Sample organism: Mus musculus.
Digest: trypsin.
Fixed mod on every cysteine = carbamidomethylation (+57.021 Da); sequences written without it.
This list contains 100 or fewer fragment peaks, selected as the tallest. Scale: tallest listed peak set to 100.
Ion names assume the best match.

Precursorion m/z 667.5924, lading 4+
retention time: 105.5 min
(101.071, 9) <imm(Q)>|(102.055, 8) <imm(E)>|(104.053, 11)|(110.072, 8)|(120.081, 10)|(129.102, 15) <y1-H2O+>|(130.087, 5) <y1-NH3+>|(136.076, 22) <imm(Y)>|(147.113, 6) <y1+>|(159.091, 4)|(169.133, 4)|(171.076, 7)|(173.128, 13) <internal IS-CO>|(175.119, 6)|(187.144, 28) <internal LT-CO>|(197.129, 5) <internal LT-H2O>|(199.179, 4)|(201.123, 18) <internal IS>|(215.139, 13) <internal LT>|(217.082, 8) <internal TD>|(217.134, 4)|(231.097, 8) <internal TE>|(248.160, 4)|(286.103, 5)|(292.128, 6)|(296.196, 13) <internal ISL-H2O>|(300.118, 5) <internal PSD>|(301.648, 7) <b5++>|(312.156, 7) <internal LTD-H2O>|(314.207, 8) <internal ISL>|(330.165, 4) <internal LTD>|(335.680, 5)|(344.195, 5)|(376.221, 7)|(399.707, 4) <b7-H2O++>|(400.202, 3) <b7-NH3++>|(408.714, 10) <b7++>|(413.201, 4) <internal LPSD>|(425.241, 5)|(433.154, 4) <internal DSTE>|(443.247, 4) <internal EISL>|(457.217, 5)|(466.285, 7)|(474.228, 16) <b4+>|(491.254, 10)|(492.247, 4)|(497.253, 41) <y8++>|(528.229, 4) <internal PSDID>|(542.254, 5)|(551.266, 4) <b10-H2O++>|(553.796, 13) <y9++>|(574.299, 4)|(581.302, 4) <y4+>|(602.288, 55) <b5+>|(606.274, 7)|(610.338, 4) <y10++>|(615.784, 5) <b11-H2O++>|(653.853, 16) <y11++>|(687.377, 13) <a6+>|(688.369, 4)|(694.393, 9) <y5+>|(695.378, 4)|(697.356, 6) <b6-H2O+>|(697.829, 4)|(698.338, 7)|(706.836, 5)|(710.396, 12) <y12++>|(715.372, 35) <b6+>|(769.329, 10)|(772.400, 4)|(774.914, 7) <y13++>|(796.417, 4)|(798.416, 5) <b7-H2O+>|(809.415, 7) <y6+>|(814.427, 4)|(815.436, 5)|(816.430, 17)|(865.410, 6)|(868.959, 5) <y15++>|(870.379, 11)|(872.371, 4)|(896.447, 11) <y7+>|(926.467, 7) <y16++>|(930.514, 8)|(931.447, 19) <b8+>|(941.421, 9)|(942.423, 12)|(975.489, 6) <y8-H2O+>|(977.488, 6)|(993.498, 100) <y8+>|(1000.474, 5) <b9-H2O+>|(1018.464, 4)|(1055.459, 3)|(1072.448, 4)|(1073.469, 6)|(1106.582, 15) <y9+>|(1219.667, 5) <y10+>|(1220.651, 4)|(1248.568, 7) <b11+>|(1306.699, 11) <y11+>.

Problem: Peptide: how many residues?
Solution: The peptide is 23 residues long.

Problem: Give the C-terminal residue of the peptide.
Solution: That is lysine (K).

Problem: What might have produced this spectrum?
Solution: {"SRTEQLTDSTEISLLPSDIDRYK": "almost certain, 99%"}